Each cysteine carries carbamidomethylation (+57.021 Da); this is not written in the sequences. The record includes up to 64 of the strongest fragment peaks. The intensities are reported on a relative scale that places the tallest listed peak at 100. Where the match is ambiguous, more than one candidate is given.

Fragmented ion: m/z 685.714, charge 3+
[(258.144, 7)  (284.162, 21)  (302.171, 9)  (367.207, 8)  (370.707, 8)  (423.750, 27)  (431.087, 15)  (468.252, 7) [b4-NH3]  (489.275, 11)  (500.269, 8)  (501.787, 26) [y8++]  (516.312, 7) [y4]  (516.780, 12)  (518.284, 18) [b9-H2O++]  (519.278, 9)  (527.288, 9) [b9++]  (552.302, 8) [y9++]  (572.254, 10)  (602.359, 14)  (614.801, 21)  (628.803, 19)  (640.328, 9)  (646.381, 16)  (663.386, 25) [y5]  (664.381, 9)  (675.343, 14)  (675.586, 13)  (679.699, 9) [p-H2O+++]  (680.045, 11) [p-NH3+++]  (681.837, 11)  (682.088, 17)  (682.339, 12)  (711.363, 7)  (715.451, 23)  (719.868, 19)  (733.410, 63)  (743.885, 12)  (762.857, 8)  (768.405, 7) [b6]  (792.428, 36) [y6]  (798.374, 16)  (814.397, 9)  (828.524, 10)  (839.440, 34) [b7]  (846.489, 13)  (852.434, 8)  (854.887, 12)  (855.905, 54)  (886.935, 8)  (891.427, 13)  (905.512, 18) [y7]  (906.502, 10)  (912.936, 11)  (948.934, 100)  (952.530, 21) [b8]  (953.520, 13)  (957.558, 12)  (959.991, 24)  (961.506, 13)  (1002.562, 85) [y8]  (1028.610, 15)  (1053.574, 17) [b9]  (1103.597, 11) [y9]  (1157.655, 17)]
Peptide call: KLENPWALTPLEFEVLR
Match confidence: 99%
Lower-ranked matches: nothing close
Modified residues: none
Calculated monoisotopic mass: 2054.1201 Da
Matched intensity: 31%
Bonds covered: 8 of 16
From protein: DNA-binding response regulator, LuxR family (MXAN_3711, Q1D626)
Protein positions: 154-170
Taxon: Myxococcus xanthus
Looks chimeric with: TLEAEILLSAVGR (2+), giving 489.275 y5, 602.359 y6, 715.451 y7, 1028.610 y10, 1157.655 y11

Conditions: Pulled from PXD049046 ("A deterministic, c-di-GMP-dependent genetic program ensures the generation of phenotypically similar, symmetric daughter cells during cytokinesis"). Sample species: Myxococcus xanthus. Experimental condition: material: cells; treatment: biotin 100 µM and cephalexin 35 µg/ml; time: 4 h; medium: 1% CTT liquid medium; extract: streptavidin enrichment of biotinylated proteins, on-bead tryptic digest. Protein digestion was performed with trypsin. The spectra come from Orbitrap Exploris 480, and fragmentation was by HCD.